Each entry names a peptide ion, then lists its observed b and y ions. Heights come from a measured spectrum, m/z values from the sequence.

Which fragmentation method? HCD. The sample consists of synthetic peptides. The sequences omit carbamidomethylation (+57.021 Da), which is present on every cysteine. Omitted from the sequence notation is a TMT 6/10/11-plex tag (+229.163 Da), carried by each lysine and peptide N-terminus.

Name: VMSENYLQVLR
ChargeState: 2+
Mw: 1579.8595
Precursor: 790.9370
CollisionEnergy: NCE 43
msms:
  175.119: 909  # y1
  288.203: 140  # y2
  329.239: 789  # b1
  387.271: 110  # y3
  460.279: 380  # b2
  515.330: 120  # y4
  547.311: 170  # b3
  628.414: 90  # y5
  676.354: 360  # b4
  790.397: 999  # b5
  905.520: 190  # y7
  953.460: 539  # b6
  1034.563: 30  # y8
  1066.544: 200  # b7
  1121.595: 110  # y9
  1194.603: 100  # b8
  1252.635: 200  # y10

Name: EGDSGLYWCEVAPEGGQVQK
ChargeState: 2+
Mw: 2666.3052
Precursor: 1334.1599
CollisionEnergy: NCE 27
msms:
  359.213: 180  # b1
  376.276: 400  # y1
  416.234: 50  # b2
  504.334: 330  # y2
  531.261: 899  # b3
  603.403: 140  # y3
  618.293: 100  # b4
  675.315: 80  # b5
  731.461: 50  # y4
  788.399: 260  # b6
  845.504: 310  # y6
  951.462: 340  # b7
  974.547: 30  # y7
  1071.600: 999  # y8
  1137.541: 160  # b8
  1142.637: 460  # y9
  1241.705: 110  # y10
  1297.572: 60  # b9
  1370.748: 70  # y11
  1426.615: 110  # b10
  1525.683: 150  # b11
  1530.778: 60  # y12
  1596.720: 200  # b12
  1716.858: 30  # y13
  1879.921: 40  # y14

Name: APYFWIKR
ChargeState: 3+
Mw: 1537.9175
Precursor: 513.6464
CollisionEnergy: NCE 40
msms:
  175.119: 699  # y1
  266.692: 40  # y2 2+
  301.207: 999  # b1
  323.234: 30  # y3 2+
  398.260: 120  # b2
  416.274: 70  # y4 2+
  489.808: 80  # y5 2+
  532.377: 60  # y2
  561.323: 699  # b3
  571.340: 80  # y6 2+
  619.866: 999  # y7 2+
  645.461: 60  # y3
  682.910: 140  # b7 2+
  708.392: 579  # b4
  831.540: 110  # y4
  894.471: 180  # b5
  978.609: 100  # y5
  1007.555: 60  # b6
  1141.672: 70  # y6
  1238.725: 70  # y7

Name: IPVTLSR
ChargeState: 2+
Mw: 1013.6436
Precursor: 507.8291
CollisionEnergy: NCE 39
msms:
  175.119: 400  # y1
  262.151: 50  # y2
  336.706: 20  # y6 2+
  343.254: 879  # b1
  375.235: 40  # y3
  440.307: 30  # b2
  476.283: 70  # y4
  539.375: 140  # b3
  575.351: 40  # y5
  640.423: 210  # b4
  672.404: 999  # y6
  753.507: 60  # b5
  840.539: 50  # b6

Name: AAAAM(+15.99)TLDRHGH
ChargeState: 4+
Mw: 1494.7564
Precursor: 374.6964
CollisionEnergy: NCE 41
msms:
  156.077: 639  # y1
  213.098: 200  # y2
  253.633: 30  # y4 2+
  301.207: 689  # b1
  311.146: 20  # y5 2+
  350.157: 60  # y3
  367.688: 50  # y6 2+
  372.244: 999  # b2
  418.212: 10  # y7 2+
  443.282: 579  # b3
  506.258: 70  # y4
  514.319: 170  # b4
  621.285: 80  # y5
  734.369: 40  # y6
  835.417: 20  # y7

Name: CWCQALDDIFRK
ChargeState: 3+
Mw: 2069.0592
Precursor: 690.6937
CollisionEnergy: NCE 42
msms:
  340.226: 110  # y3 2+
  376.276: 819  # y1
  390.201: 549  # b1
  396.768: 999  # y4 2+
  454.282: 819  # y5 2+
  511.795: 80  # y6 2+
  568.337: 60  # y7 2+
  576.280: 280  # b2
  603.856: 70  # y8 2+
  736.311: 300  # b3
  747.900: 120  # y10 2+
  792.529: 150  # y4
  840.940: 190  # y11 2+
  864.369: 370  # b4
  907.556: 140  # y5
  935.406: 250  # b5
  1022.583: 70  # y6
  1048.491: 90  # b6
  1163.518: 170  # b7
  1278.544: 190  # b8

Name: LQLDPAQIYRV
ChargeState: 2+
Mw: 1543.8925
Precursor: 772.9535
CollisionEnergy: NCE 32
msms:
  274.187: 10  # y2
  343.254: 170  # b1
  437.251: 20  # y3
  471.313: 110  # b2
  550.335: 10  # y4
  584.397: 60  # b3
  699.424: 999  # b4
  714.414: 80  # b10 2+
  846.483: 999  # y7
  867.514: 40  # b6
  961.510: 30  # y8
  995.572: 70  # b7
  1074.594: 40  # y9
  1108.656: 30  # b8
  1202.653: 60  # y10

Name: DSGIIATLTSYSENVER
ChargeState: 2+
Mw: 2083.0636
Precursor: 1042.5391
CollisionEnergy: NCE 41
msms:
  175.119: 470  # y1
  304.162: 60  # y2
  345.197: 460  # b1
  432.229: 180  # b2
  489.251: 779  # b3
  517.273: 250  # y4
  602.335: 999  # b4
  646.315: 40  # y5
  715.419: 589  # b5
  733.348: 50  # y6
  786.456: 420  # b6
  887.504: 270  # b7
  983.443: 60  # y8
  1000.588: 60  # b8
  1084.491: 60  # y9
  1101.635: 50  # b9
  1298.622: 150  # y11
  1369.659: 230  # y12
  1482.743: 220  # y13
  1739.881: 170  # y16

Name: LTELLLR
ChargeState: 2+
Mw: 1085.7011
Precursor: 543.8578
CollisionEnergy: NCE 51
msms:
  175.119: 999  # y1
  288.203: 90  # y2
  343.254: 330  # b1
  401.287: 50  # y3
  444.302: 300  # b2
  514.371: 100  # y4
  573.345: 869  # b3
  643.414: 20  # y5
  686.429: 170  # b4
  744.461: 30  # y6
  799.513: 10  # b5

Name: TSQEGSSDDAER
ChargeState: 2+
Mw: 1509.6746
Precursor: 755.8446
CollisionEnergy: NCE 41
msms:
  175.119: 749  # y1
  304.162: 30  # y2
  331.218: 240  # b1
  375.199: 999  # y3
  418.250: 170  # b2
  490.226: 619  # y4
  546.308: 260  # b3
  605.253: 30  # y5
  675.351: 250  # b4
  692.285: 30  # y6
  732.373: 170  # b5
  819.405: 110  # b6
  836.338: 270  # y8
  965.381: 100  # y9
  1021.464: 220  # b8
  1093.439: 60  # y10
  1136.490: 380  # b9
  1180.471: 220  # y11
  1207.528: 40  # b10

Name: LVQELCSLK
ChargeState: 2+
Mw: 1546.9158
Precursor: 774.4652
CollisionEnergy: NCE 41
msms:
  343.254: 999  # b1
  376.276: 529  # y1
  442.323: 519  # b2
  489.360: 180  # y2
  570.381: 330  # b3
  576.392: 240  # y3
  699.424: 470  # b4
  736.422: 250  # y4
  812.508: 160  # b5
  849.507: 140  # y5
  972.539: 90  # b6
  978.549: 90  # y6
  1059.571: 70  # b7
  1106.608: 80  # y7
  1172.655: 20  # b8
  1205.676: 60  # y8

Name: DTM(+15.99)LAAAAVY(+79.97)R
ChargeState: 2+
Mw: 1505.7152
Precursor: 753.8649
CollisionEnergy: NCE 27
msms:
  175.119: 999  # y1
  345.197: 919  # b1
  418.149: 350  # y2
  446.245: 300  # b2
  588.254: 290  # y4
  593.280: 190  # b3
  659.291: 410  # y5
  706.364: 320  # b4
  730.328: 490  # y6
  777.401: 480  # b5
  801.365: 390  # y7
  848.439: 290  # b6
  914.450: 150  # y8
  919.476: 320  # b7
  990.513: 150  # b8
  1061.485: 130  # y9
  1089.581: 200  # b9
  1162.533: 310  # y10
  1332.611: 190  # b10